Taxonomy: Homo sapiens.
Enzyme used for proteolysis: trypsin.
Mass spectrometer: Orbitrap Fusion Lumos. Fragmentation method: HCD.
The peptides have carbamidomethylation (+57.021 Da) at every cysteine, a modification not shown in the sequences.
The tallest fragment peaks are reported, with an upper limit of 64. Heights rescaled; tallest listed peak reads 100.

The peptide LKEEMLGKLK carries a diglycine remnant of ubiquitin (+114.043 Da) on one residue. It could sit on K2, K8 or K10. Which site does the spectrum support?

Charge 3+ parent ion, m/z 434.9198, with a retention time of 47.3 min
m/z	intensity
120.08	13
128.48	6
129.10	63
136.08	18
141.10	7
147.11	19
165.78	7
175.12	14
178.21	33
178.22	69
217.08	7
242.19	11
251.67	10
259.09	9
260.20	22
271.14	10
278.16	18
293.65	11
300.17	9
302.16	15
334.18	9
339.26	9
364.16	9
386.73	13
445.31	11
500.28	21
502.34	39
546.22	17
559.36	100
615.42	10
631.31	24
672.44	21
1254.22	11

Checked against y1 at 147.11 and y2 at 260.20: K8 fits, no fit for K10. Placement on K8 fits y3 at 502.34, y4 at 559.36 and b5 at 631.31; placement on K2 does not. The modification resides on K8; written in full, LKEEMLGK(+114.04)LK.

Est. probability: 99%
Fragment ions: {"y4": 559.36, "y1-H2O": 129.10, "y3": 502.34, "b5": 631.31, "y2": 260.20, "y5": 672.44, "b4": 500.28, "y1": 147.11, "b2": 242.19, "y3++": 251.67, "internal GK(+114.04)": 300.17, "internal EE": 259.09}